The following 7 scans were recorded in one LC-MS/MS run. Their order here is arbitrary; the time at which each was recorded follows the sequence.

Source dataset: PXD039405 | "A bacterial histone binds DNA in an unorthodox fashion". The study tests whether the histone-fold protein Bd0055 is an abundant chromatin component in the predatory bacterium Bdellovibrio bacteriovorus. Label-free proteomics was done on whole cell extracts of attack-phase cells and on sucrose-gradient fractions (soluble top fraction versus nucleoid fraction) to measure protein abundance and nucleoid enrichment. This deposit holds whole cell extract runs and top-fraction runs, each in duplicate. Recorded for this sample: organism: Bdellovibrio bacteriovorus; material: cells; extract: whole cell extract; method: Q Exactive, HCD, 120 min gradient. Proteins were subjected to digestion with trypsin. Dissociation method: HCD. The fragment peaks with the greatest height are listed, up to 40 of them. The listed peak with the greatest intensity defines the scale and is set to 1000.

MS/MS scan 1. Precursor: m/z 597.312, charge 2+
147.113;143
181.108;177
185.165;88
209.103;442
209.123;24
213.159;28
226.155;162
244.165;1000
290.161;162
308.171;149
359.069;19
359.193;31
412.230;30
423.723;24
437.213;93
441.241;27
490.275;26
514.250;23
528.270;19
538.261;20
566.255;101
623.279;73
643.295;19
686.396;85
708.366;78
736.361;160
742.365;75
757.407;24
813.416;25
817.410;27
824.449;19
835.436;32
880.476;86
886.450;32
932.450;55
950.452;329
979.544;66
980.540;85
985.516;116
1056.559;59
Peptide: HAVEEGLVDPK, very strong
Identified fragments:
mz,ion
147.113,y1
181.108,a2
185.165,internal-LV-CO
209.103,b2
213.159,internal-LV
226.155,y2-H2O
244.165,y2
290.161,b3-H2O
308.171,b3
359.193,y3
437.213,b4
538.261,a5
566.255,b5
623.279,b6
708.366,a7
736.361,b7
757.407,y7
817.410,b8-H2O
835.436,b8
886.450,y8
932.450,b9-H2O
950.452,b9
985.516,y9
1056.559,y10
tR = 50.2 min

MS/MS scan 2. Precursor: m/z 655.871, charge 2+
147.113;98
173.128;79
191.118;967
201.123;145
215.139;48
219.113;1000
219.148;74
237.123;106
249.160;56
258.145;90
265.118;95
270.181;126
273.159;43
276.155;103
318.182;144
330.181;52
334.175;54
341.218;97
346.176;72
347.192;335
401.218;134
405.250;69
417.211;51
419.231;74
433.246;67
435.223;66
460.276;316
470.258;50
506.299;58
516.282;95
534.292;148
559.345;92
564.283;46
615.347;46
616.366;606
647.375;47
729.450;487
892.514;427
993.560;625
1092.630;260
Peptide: AFVTYLGVIAEK, very strong
Identified fragments:
mz,ion
147.113,y1
173.128,internal-VT-CO
191.118,a2
201.123,internal-VT
219.113,b2
237.123,internal-TY-CO
258.145,y2-H2O
265.118,internal-TY
270.181,internal-LGV
276.155,y2
318.182,b3
334.175,internal-YLG
341.218,internal-GVIA
347.192,y3
401.218,b4-H2O
419.231,b4
433.246,internal-YLGV
435.223,internal-TYLG
460.276,y4
559.345,y5
564.283,b5-H2O
616.366,y6
729.450,y7
892.514,y8
993.560,y9
1092.630,y10
tR = 122.5 min

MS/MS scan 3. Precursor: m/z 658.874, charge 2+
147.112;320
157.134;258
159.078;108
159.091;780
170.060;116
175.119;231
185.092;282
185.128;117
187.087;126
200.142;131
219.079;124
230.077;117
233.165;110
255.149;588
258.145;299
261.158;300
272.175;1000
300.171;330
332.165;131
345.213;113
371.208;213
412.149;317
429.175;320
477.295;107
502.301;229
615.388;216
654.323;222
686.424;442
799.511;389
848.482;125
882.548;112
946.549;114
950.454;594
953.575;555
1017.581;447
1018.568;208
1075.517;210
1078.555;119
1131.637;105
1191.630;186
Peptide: WLAM[+15.9949]IALNIQK, very strong
Identified fragments:
mz,ion
147.112,y1
157.134,internal-LA-CO
159.091,immonium W
185.128,internal-LA
219.079,internal-AM[+15.9949]
258.145,y2-NH3
272.175,a2
300.171,b2
332.165,internal-LAM[+15.9949]
371.208,b3
502.301,y4
615.388,y5
686.424,y6
799.511,y7
882.548,y8-CH4SO
946.549,y8
1017.581,y9
tR = 120.6 min

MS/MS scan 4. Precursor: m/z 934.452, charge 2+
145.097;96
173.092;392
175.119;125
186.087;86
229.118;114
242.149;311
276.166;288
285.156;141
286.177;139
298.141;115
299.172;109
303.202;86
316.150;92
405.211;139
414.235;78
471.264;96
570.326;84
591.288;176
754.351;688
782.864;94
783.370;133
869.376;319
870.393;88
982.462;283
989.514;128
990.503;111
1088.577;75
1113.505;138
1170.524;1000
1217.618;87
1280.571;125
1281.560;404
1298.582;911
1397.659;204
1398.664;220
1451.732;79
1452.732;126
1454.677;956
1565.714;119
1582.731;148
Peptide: TALQGVQGMLDYWETR, very strong
Identified fragments:
mz,ion
145.097,a2
173.092,b2
175.119,y1
186.087,internal-QG
242.149,internal-LQ
276.166,y2
285.156,internal-QGV
286.177,b3
299.172,internal-LQG
405.211,y3
414.235,b4
471.264,b5
570.326,b6
591.288,y4
754.351,y5
782.864,y13-H2O++
783.370,y13-H2O++ isotope
869.376,y6
982.462,y7
1113.505,y8
1170.524,y9
1280.571,y10-H2O
1281.560,y10-NH3
1298.582,y10
1397.659,y11
1398.664,y11 isotope
1454.677,y12
1565.714,y13-NH3
1582.731,y13
Looks chimeric with: IDSVSFEVMEQALAQAK (2+), giving b2 229.118, b3 316.150, y9 989.514, y10 1088.577, y11 1217.618
tR = 132.6 min

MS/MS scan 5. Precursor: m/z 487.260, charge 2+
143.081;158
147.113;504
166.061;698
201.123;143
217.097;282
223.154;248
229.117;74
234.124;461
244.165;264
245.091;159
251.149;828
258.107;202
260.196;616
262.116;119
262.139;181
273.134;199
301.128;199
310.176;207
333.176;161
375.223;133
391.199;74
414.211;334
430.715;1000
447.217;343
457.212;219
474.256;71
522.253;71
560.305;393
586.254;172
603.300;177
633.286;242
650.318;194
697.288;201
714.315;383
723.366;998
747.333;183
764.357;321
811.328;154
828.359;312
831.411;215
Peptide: IHYLNADK, very strong
Identified fragments:
mz,ion
147.113,y1
223.154,a2
251.149,b2
262.139,y2
273.134,internal-HY-CO
301.128,internal-HY
333.176,y3
391.199,internal-YLN
414.211,b3
430.715,y7++
447.217,y4
560.305,y5
723.366,y6
Looks chimeric with: AADLETEPK (2+), giving b2 143.081, y2 244.165, b3 258.107, y4 474.256, y5 603.300, y7 831.411
tR = 43.7 min

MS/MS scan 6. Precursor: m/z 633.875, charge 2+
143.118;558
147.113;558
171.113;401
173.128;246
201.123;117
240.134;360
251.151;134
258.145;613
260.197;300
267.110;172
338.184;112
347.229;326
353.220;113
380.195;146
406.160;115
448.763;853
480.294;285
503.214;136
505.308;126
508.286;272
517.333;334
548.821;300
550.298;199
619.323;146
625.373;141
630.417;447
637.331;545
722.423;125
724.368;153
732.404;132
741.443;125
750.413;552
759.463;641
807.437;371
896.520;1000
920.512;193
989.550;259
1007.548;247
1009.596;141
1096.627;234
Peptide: GLSLHEIGLSLK, very strong
Identified fragments:
mz,ion
143.118,a2
147.113,y1
171.113,b2
173.128,internal-LS-CO
201.123,internal-LS
240.134,b3-H2O
251.151,internal-LH
258.145,b3
260.197,y2
267.110,internal-HE
338.184,internal-SLH
347.229,y3
353.220,b4-H2O
380.195,internal-LHE
448.763,y8++
480.294,a5
505.308,y9++
508.286,b5
517.333,y5
548.821,y10++
619.323,b6-H2O
630.417,y6
637.331,b6
722.423,a7
732.404,b7-H2O
741.443,y7-H2O
750.413,b7
759.463,y7
807.437,b8
896.520,y8
920.512,b9
989.550,b10-H2O
1007.548,b10
1009.596,y9
1096.627,y10
tR = 101.2 min

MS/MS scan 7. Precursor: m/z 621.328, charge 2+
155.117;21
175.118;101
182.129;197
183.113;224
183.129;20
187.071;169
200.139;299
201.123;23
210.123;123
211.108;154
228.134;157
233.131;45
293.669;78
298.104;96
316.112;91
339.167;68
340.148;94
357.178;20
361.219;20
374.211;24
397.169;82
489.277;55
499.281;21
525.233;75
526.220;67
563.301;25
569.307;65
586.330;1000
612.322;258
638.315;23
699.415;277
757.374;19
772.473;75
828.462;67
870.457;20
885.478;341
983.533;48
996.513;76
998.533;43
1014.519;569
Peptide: QVEGELPGASVR, very strong
Identified fragments:
mz,ion
175.118,y1
187.071,internal-EG
200.139,a2
210.123,b2-H2O
211.108,b2-NH3
228.134,b2
293.669,y6++
298.104,internal-EGE-H2O
316.112,internal-EGE
339.167,b3-H2O
340.148,b3-NH3
357.178,b3
361.219,y3
397.169,b4-NH3
489.277,y5
525.233,b5-H2O
526.220,b5-NH3
569.307,y6-NH3
586.330,y6
612.322,precursor-H2O++
638.315,b6-H2O
699.415,y7
828.462,y8
885.478,y9
996.513,y10-H2O
1014.519,y10
tR = 66.5 min